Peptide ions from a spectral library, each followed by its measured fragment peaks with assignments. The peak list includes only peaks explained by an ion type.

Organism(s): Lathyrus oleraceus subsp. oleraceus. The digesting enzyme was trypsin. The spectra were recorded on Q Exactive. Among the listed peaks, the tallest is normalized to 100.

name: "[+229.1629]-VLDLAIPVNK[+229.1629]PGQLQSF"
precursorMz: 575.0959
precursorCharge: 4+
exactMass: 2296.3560
m_z: [120.081, 155.081, 166.086, 169.134, 186.087, 197.128, 198.087, 214.156, 216.098, 230.170, 235.108, 242.150, 253.118, 283.140, 301.243, 311.171, 329.238, 363.166, 396.224, 414.328, 442.322, 444.313, 472.308, 524.282, 557.349, 571.376, 626.381, 642.439, 668.429, 670.433, 713.475, 741.470, 776.393, 822.504, 826.559, 854.557]
y: [19, 3, 21, 18, 2, 9, 2, 1, 1, 55, 2, 4, 11, 27, 7, 5, 15, 3, 6, 1, 8, 3, 16, 2, 100, 5, 2, 6, 28, 62, 7, 74, 2, 5, 1, 5]
annotation: ["Imm-F", "PG internal", "y1", "PV-CO internal", "GQ internal", "PV internal", "QS-H2O internal", "QL-CO internal", "QS internal", "cleaved tag", "y2-H2O", "QL internal", "y2", "PGQ internal", "a1", "PVN internal", "b1", "y3-H2O", "PGQL internal", "a2", "b2", "NK[+229.1629]-CO internal", "NK[+229.1629] internal", "PGQLQ internal", "b3", "VNK[+229.1629] internal", "NK[+229.1629]PG internal", "a4", "PVNK[+229.1629] internal", "b4", "a5", "b5", "y7", "PVNK[+229.1629]PG internal", "a6", "b6"]
ID confidence: high, 99%

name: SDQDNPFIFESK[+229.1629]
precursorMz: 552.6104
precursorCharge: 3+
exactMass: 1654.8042
m_z: [120.081, 175.071, 185.056, 203.066, 212.103, 217.134, 230.077, 230.170, 233.165, 244.093, 245.128, 249.123, 261.160, 277.118, 313.114, 327.129, 331.124, 358.135, 358.212, 359.120, 359.172, 376.275, 428.141, 429.122, 445.297, 446.151, 463.308, 473.163, 542.185, 543.168, 560.195, 574.340, 592.350, 640.220, 657.248, 721.410, 739.418, 787.286, 804.314, 852.503]
y: [100, 5, 2, 7, 2, 20, 4, 20, 6, 9, 15, 12, 3, 6, 4, 1, 4, 6, 3, 3, 2, 30, 3, 2, 3, 5, 75, 2, 3, 6, 11, 11, 33, 4, 5, 3, 36, 2, 4, 6]
annotation: ["Imm-F", "a2", "b2-H2O", "b2", "NP internal", "PF-CO internal", "DN internal", "cleaved tag", "FI-CO internal", "DQ internal", "PF internal", "FE-CO internal", "FI internal", "FE internal", "b3-H2O", "DNP internal", "b3", "QDN internal", "PFI internal", "DQD internal", "NPF internal", "y1", "b4-H2O", "b4-NH3", "y2-H2O", "b4", "y2", "DQDN internal", "b5-H2O", "b5-NH3", "b5", "y3-H2O", "y3", "b6-NH3", "b6", "y4-H2O", "y4", "b7-NH3", "b7", "y5"]
ID confidence: high, 99%